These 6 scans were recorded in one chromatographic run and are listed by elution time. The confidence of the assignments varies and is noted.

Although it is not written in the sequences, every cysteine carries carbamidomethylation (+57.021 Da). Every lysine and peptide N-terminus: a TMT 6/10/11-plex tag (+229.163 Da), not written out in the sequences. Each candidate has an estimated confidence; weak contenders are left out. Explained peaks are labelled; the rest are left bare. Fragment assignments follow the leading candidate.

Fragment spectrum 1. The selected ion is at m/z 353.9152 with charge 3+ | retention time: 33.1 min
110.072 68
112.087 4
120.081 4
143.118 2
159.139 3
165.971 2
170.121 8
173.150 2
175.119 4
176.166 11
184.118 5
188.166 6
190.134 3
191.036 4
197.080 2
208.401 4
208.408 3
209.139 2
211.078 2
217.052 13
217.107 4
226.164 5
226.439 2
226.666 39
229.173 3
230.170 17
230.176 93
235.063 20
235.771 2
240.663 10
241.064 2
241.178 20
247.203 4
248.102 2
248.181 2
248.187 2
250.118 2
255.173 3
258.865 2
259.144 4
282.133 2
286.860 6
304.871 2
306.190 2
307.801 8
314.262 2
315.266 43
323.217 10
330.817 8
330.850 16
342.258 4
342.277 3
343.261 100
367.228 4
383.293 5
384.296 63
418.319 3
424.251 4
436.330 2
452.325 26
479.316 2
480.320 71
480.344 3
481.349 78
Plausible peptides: unknown
Precursor neutral mass: 1058.724 Da

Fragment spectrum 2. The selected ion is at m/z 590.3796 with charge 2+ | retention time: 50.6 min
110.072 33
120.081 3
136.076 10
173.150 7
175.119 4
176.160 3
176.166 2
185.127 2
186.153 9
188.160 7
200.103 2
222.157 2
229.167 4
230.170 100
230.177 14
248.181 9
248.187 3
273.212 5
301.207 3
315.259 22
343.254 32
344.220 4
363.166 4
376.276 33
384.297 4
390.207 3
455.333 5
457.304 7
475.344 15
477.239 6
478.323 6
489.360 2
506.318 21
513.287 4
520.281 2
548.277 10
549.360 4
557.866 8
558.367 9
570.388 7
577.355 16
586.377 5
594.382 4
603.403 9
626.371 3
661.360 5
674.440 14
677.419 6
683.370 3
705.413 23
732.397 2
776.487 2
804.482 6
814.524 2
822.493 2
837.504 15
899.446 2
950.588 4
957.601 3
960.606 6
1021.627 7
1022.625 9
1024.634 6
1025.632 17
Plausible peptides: no peptide assigned
Precursor neutral mass: 1178.745 Da

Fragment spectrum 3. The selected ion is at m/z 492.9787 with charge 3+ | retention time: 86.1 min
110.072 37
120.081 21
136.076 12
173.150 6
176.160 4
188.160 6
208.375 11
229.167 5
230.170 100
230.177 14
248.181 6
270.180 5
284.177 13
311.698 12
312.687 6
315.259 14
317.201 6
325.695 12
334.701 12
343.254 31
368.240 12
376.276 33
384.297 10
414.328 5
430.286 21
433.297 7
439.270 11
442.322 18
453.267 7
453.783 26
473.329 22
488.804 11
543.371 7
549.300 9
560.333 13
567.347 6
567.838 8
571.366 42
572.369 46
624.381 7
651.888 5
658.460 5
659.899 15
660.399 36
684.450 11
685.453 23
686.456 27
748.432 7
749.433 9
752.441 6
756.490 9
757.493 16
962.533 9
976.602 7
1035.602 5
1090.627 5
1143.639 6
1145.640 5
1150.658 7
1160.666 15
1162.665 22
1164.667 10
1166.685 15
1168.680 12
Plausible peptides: no reliable match
Precursor neutral mass: 1475.914 Da

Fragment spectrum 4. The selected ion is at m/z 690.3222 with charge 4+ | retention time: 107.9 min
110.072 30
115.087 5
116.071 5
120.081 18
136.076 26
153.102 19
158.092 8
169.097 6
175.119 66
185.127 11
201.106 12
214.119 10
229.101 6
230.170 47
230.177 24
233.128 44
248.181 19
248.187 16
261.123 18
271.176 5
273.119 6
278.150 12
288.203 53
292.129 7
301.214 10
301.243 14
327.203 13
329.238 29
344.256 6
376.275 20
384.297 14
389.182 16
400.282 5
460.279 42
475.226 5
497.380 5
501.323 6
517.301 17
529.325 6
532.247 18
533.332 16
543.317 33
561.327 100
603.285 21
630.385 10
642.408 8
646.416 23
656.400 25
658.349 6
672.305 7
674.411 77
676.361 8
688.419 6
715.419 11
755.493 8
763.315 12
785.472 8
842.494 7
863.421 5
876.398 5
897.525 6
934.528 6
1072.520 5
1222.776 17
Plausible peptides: unidentified
Precursor neutral mass: 2757.260 Da

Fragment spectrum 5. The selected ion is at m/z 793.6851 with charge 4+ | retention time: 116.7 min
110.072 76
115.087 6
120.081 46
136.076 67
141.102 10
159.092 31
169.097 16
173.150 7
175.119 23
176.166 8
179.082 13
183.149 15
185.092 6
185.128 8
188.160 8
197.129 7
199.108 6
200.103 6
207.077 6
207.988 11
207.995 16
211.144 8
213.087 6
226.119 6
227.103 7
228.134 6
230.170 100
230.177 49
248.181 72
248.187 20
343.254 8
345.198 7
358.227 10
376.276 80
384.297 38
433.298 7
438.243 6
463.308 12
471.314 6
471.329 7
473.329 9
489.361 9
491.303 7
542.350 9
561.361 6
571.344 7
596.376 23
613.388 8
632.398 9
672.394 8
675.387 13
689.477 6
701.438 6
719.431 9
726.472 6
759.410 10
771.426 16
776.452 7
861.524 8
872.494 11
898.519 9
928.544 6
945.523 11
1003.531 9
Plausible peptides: not identified
Precursor neutral mass: 3170.711 Da

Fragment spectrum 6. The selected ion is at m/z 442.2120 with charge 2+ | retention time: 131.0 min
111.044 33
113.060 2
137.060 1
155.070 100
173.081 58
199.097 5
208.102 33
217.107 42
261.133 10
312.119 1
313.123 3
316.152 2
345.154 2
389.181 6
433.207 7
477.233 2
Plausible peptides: unknown
Precursor neutral mass: 882.409 Da

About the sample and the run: Sample species: Homo sapiens. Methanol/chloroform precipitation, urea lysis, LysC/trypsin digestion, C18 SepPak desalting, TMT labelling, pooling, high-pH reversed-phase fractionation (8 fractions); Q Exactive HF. Conditions of this sample: run type: fraction series; material: cells; fraction: 6. Protease used: trypsin. Peptides were fragmented with HCD and the spectra were recorded on Q Exactive HF.